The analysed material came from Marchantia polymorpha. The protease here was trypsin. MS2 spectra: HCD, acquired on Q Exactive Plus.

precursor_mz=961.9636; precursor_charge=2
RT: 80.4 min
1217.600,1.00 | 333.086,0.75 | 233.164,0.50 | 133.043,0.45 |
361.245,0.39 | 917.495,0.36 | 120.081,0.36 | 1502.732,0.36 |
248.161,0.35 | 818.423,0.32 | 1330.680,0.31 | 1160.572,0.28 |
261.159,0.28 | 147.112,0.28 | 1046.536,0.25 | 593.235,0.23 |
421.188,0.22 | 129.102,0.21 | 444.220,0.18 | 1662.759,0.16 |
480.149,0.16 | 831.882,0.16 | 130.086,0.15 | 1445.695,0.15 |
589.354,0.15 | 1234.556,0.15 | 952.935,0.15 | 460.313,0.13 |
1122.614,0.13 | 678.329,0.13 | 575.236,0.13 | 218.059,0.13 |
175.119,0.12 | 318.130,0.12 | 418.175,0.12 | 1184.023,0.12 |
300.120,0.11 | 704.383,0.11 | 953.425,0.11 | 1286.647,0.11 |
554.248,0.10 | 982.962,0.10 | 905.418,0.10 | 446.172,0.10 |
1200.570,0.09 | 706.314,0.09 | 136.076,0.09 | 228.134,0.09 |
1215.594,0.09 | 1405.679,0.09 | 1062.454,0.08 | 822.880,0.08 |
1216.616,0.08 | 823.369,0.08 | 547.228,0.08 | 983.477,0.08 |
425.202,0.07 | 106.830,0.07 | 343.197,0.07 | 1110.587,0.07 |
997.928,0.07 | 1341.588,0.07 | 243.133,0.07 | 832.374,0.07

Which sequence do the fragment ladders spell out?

The precursor, m/z 961.9636 with charge state 2+, has neutral mass 1921.913 Da.

y-ion series, C-terminus onward, starting at 19.018 (water plus a proton):
y1 147.112: +128.094 = K
y2 248.161: +101.049 = T
y3 361.245: +113.084 = L/I
y4 460.313: +99.068 = V
y5 589.354: +129.041 = E
y6 704.383: +115.029 = D
y7 818.423: +114.040 = N
y8 917.495: +99.072 = V
y9 1046.536: +129.041 = E
y10 1160.572: +114.036 = N
y11 1217.600: +57.028 = G
y12 1330.680: +113.080 = L/I
y13 1445.695: +115.015 = D
y14 1502.732: +57.037 = G
y15 1662.759: +160.027 = C(+57.02)
From the last y ion to the whole peptide (MH+): 260.16 = a mass that would fit F + L/I

The b ions, taken from the N-terminus, build up from a proton (1.007):
b2 261.159: +260.152 = a mass that would fit F + L/I
b3 421.188: +160.029 = C(+57.02)
b5 593.235: +172.047 = a mass that would fit D + G
b6 706.314: +113.079 = L/I

These steps get as far as [260.152]C[Carbamidomethyl]GDLGNEVNDEVLTK, leaving the gaps open. L = Leu or Ile.

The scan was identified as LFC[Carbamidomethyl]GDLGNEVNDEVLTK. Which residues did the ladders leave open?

LF accounts for the 260.152 gap (calc. 260.152).
Whole peptide: calculated 1921.909 Da, measured 1921.913.

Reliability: confident, 99%
Matched peaks:
1217.60	y11
333.09	int. C[Carbamidomethyl]GD
233.16	a2
133.04	imm C(cam)
361.25	y3
917.50	y8
120.08	imm F
1502.73	y14
248.16	y2
818.42	y7
1330.68	y12
1160.57	y10
261.16	b2
147.11	y1
1046.54	y9
593.24	b5
421.19	b3
129.10	y1-H2O
1662.76	y15
831.88	y15++
130.09	y1-NH3
1445.70	y13
589.35	y5
460.31	y4
678.33	a6
218.06	int. C[Carbamidomethyl]G
704.38	y6
905.42	y16++
446.17	int. C[Carbamidomethyl]GDL
1200.57	y11-NH3
706.31	b6
822.88	y15-H2O++
823.37	y15-NH3++